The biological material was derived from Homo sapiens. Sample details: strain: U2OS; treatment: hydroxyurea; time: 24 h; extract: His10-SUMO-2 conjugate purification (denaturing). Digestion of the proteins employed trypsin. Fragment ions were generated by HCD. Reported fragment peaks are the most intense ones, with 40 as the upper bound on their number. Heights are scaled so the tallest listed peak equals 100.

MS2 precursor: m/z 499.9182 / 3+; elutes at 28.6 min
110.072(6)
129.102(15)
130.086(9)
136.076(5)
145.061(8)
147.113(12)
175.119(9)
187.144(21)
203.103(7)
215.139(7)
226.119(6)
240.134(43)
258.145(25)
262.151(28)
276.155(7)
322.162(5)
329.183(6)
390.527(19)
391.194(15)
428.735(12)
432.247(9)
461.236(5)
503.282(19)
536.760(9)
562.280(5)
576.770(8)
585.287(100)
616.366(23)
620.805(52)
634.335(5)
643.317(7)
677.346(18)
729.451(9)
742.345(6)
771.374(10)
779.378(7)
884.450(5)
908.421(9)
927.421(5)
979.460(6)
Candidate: (carb)-TIAPQNAPRDESR
Estimated confidence: firm
Mods: carbamylation on the N-terminus
Chemical formula: C60H100N22O23
Precursor error: -0.3 ppm
Share of listed intensity explained: 61%
Bond coverage: 7 of 12
Protein match: Bcl-2-associated transcription factor 1 (BCLAF1, Q9NYF8)
Taxon: Homo sapiens
Residues the ladder does not order: Q5-D10
Assignments:
y10++ 585.287
y11++ 620.805
b2-H2O+ 240.134
y2+ 262.151
b2+ 258.145
y10+++ 390.527
y12++ 677.346
y3+ 391.194
y9++ 536.760
y1+ 175.119
b1+ 145.061
y10-NH3++ 576.770
b3+ 329.183
int. PQ 226.119
y6-NH3+ 742.345
y8-NH3+ 927.421